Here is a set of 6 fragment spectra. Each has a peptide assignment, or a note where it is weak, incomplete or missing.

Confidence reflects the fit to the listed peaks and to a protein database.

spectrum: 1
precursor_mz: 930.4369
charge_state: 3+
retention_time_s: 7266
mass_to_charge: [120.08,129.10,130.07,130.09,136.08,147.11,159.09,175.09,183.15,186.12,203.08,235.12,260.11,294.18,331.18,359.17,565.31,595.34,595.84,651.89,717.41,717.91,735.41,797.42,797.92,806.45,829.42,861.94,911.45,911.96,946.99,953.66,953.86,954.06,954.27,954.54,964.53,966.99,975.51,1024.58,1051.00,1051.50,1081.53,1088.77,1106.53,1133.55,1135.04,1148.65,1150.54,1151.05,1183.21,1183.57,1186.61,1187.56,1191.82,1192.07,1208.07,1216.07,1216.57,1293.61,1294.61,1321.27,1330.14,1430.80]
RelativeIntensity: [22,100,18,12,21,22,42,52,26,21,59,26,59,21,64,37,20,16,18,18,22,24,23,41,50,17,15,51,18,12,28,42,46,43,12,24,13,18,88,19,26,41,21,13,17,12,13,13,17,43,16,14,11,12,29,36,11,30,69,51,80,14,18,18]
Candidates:
1) MAGVMAQC[Trioxidation]GGLEC[Carbamidomethyl]MLNRLAGIRDFK [90%]
Chemical formula: C114H193N35O36S5
Backbone bonds with an ion: 17 of 24
Annotation: Imm-F 120.08, y1-H2O 129.10, y1-NH3 130.09, y1 147.11, a2 175.09, b2 203.08, b3 260.11, y2 294.18, a4 331.18, b4 359.17, y4 565.31, y10++ 595.34, y10++ iso1 595.84, y11++ 651.89, y12++ 717.41, y12++ iso1 717.91, y6 735.41, y13++ 797.42, y13++ iso1 797.92, y7 806.45, y14++ 861.94, y16++ 946.99, y17-NH3++ 966.99, y17++ 975.51, y18++ 1051.00, y18++ iso1 1051.50, y20++ 1150.54, y20++ iso1 1151.05, y21++ 1216.07, y21++ iso1 1216.57

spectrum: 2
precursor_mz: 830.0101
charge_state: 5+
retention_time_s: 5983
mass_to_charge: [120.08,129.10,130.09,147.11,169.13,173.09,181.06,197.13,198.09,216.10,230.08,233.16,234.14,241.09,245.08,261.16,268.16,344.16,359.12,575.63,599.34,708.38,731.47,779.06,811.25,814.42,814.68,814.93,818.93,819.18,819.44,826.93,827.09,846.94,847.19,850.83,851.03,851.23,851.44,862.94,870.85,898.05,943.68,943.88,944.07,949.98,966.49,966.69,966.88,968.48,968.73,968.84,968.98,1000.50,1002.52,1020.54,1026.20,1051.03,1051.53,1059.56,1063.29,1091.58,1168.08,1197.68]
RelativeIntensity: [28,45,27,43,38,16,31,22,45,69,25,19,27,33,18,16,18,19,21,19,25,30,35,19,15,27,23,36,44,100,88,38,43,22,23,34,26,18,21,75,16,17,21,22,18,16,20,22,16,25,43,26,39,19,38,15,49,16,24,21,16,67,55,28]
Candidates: unknown

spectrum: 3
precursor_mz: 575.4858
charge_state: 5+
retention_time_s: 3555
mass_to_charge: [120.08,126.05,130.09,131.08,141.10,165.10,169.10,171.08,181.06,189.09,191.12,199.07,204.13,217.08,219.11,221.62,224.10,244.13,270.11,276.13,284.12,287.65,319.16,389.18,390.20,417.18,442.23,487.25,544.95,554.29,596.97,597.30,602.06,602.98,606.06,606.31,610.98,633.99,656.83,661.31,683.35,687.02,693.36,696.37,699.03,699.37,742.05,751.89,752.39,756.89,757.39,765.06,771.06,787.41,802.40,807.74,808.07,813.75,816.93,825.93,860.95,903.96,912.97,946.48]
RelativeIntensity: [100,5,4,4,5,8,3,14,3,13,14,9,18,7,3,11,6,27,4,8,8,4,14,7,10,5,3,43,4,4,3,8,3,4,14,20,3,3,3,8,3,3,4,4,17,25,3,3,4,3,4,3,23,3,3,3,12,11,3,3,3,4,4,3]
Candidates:
1) ESAFQSEPRISESLVRHASTSSPADK[Carbamidomethyl] [50%]
2) ESAFQSEPRISESLVRHASTSSPAD[Carbamidomethyl]K [25%]
Annotation under the best match: Imm-F 120.08, PA-CO internal 141.10, PA internal 169.10, a2 189.09, AF-CO internal 191.12, b2-H2O 199.07, y1 204.13, b2 217.08, AF internal 219.11, y4++ 244.13, b3-H2O 270.11, FQ internal 276.13, PAD internal 284.12, y5++ 287.65, y2 319.16, y3 390.20, b4-H2O 417.18, y4 487.25, b16+++ 606.31, y12++ 656.83, y6 661.31, y19+++ 699.03, y19+++ iso1 699.37, y20+++ 742.05, y14++ 756.89, y14++ iso1 757.39, y21+++ 771.06, y22+++ 813.75

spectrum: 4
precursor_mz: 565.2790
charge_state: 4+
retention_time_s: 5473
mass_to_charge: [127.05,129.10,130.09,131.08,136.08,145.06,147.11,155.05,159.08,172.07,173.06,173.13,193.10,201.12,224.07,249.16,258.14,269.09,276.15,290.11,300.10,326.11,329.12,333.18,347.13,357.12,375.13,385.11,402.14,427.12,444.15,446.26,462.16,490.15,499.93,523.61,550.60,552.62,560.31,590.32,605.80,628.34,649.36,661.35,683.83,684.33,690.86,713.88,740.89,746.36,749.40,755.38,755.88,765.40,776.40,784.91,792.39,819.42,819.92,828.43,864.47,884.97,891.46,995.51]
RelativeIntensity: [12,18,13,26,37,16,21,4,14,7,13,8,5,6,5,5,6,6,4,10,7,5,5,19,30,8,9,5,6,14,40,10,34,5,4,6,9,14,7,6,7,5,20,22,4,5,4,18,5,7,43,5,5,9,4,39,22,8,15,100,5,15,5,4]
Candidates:
1) DGN[Ammonia-loss]GYISAAELRHVMTNLGEK [65%]
Annotation: y1-H2O 129.10, y1-NH3 130.09, SA-CO internal 131.08, Imm-Y 136.08, a2 145.06, y1 147.11, b2-H2O 155.05, SA internal 159.08, b2 173.06, IS-CO internal 173.13, IS internal 201.12, y2-H2O 258.14, y2 276.15, y3 333.18, GN[Ammonia-loss]GY internal 375.13, y4 446.26, a5 462.16, b5 490.15, y13+++ 499.93, y14+++ 523.61, y15+++ 552.62, y5 560.31, y16+++ 590.32, y11++ 649.36, y6 661.35, y12++ 713.88, y13-NH3++ 740.89, y13++ 749.40, y14-NH3++ 776.40, y14++ 784.91, y7 792.39, y15-H2O++ 819.42, y15-NH3++ 819.92, y15++ 828.43, y16++ 884.97, y8 891.46

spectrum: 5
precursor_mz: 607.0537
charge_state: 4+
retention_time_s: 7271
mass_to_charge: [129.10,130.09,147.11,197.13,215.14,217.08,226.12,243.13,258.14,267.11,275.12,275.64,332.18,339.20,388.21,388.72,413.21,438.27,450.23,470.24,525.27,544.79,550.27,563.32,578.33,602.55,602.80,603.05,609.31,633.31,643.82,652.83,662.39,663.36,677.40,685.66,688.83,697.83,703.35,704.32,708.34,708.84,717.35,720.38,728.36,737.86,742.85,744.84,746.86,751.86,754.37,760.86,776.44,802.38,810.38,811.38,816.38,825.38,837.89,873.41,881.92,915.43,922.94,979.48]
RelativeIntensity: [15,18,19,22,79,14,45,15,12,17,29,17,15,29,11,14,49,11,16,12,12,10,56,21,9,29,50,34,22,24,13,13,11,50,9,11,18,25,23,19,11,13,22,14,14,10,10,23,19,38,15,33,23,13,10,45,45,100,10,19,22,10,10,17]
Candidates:
1) ELPQLVASVIESESEILHHEK with a calcium ion in place of two protons (+37.947 Da) (unlocalised) [90%]
Annotation: y1-H2O 129.10, y1-NH3 130.09, y1 147.11, a2 215.14, SE internal 217.08, PQ internal 226.12, b2 243.13, y2-H2O 258.14, HE internal 267.11, HH internal 275.12, y4++ 275.64, y5++ 332.18, LPQ internal 339.20, LHH internal 388.21, y6++ 388.72, y3 413.21, PQLV internal 438.27, b4-H2O 450.23, y4 550.27, b5-H2O 563.32, parent-H2O++++ 602.55, parent-NH3++++ 602.80, parent-NH3++++ iso1 603.05, b6-H2O 662.39, y5 663.36, b19+++ 717.35, y19+++ 728.36, y12++ 744.84, y6 776.44, y14++ 837.89, y15++ 873.41, y16++ 922.94, y17++ 979.48

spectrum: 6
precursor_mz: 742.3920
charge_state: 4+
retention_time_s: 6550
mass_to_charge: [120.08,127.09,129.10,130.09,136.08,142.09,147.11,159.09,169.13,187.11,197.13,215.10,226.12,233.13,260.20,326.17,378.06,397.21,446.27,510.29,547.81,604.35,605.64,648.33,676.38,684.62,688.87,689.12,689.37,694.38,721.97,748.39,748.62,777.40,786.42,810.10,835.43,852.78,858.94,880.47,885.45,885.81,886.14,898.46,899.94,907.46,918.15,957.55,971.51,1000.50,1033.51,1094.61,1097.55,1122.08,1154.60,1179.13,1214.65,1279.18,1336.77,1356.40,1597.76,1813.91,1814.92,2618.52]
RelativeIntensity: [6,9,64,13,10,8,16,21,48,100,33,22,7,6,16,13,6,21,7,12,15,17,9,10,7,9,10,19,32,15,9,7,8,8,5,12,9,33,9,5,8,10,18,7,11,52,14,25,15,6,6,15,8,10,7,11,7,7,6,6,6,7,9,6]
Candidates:
1) DVPVEALTTVKPYCNEIHAQAQLWLK [99%]
Chemical formula: C135H212N34O39S
Backbone bonds with an ion: 14 of 25
Annotation: y1-H2O 129.10, y1-NH3 130.09, Imm-Y 136.08, y1 147.11, Imm-W 159.09, VP-CO internal 169.13, a2 187.11, VP internal 197.13, b2 215.10, y2 260.20, PVE internal 326.17, PVEA internal 397.21, y3 446.27, PVEAL internal 510.29, y9++ 547.81, y10++ 604.35, y24++++ 688.87, y24++++ iso1 689.12, y24++++ iso2 689.37, y19+++ 748.39, y13++ 777.40, y22+++ 852.78, y14++ 858.94, y23+++ 885.81, y23+++ iso1 886.14, y15-H2O++ 898.46, y15++ 907.46, y24+++ 918.15, y8 957.55, y16++ 971.51, y9 1094.61, y19++ 1122.08, y15 1813.91, y15 iso1 1814.92

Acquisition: Proteolysis: trypsin. Instrument: Orbitrap Exploris 480; fragmentation: HCD.